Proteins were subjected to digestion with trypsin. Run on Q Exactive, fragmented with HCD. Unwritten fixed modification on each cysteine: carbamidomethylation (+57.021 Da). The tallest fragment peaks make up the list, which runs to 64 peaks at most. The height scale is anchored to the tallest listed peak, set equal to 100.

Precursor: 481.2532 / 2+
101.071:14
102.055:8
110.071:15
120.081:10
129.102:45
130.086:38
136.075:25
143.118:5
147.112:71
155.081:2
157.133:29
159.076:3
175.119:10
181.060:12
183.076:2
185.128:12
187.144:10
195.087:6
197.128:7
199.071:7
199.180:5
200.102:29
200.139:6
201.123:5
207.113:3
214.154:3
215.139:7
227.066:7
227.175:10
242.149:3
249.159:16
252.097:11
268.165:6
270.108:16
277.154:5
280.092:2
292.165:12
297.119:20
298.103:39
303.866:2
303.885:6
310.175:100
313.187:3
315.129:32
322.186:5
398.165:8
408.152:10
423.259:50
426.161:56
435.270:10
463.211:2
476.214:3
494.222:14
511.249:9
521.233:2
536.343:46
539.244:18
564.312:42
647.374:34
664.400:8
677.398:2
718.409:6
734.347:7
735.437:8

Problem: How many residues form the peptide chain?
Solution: The peptide is 8 residues long.

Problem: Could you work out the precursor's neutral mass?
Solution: 960.492 Da, from (m/z − 1.00728) × 2.

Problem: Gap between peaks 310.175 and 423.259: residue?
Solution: That is a gap of 113.084, so it matches leucine or isoleucine (L/I) (residue mass 113.084).

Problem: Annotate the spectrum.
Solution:
* 310.175 = y2
* 147.112 = y1
* 426.161 = b4
* 423.259 = y3
* 536.343 = y4
* 129.102 = y1-H2O
* 298.103 = b3
* 130.086 = y1-NH3
* 647.374 = y5-NH3
* 315.129 = internal DAQ
* 200.102 = internal AQ
* 136.075 = Y immonium
* 539.244 = b5
* 249.159 = internal LY-CO
* 270.108 = a3
* 101.071 = Q immonium
* 292.165 = y2-H2O
* 227.175 = internal IL
* 408.152 = b4-H2O
* 511.249 = a5
* 398.165 = a4
* 664.400 = y5
* 735.437 = y6
* 227.066 = b2
* 199.071 = a2
* 718.409 = y6-NH3
* 277.154 = internal LY
* 199.180 = internal IL-CO
* 313.187 = internal AQI
* 242.149 = internal QI
* 214.154 = internal QI-CO
* 521.233 = b5-H2O
* 280.092 = b3-H2O

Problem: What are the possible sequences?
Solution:
- [Gln->pyro-Glu]-QDAQILYK, 0.99

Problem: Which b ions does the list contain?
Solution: b2, b3, b4 and b5.

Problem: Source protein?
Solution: Annexin A3 (ANXA3, P12429), residues 177 to 184.